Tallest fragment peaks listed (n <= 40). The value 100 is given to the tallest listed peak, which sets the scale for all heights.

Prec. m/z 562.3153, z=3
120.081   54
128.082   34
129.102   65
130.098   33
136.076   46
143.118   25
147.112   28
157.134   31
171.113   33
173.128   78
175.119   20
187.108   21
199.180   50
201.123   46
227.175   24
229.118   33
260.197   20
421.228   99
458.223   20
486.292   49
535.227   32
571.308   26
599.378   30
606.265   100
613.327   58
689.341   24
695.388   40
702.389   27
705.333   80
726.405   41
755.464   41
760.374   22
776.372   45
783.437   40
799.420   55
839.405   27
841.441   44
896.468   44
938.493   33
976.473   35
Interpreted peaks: 129.102 y_1-H2O+, 147.112 y_1+, 260.197 y_2+, 486.292 y_4+, 599.378 y_5+, 613.327 b_5+, 726.405 b_6+, 755.464 y_7+, 783.437 b_7+
Best match: LRDEVIGM[+15.9949]GVLPEIK, 99%
Modified residues: oxidation on M8; Elemental formula: C74H129N19O23S; Theoretical neutral mass: 1683.9229 Da; Precursor mass error: +0.7 ppm; Share of listed intensity explained: 22%; Backbone bonds with an ion: 8 of 14; Measured neutral mass: 1683.924 Da; Residues the ladder does not order: L1-V5, G9-V10, P12-E13
Probable second peptide in the scan: LTQDILDLAVANNC[+57.0215]K (3+), giving 458.223 b_4+, 535.227 y_4+, 571.308 b_5+, 606.265 y_5+, 705.333 y_6+, 776.372 y_7+, 799.420 b_7+

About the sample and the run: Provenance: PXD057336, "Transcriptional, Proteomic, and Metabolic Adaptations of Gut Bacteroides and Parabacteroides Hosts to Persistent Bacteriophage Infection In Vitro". The digestion used trypsin. Fragmentation by HCD; spectra measured on Orbitrap Exploris 480.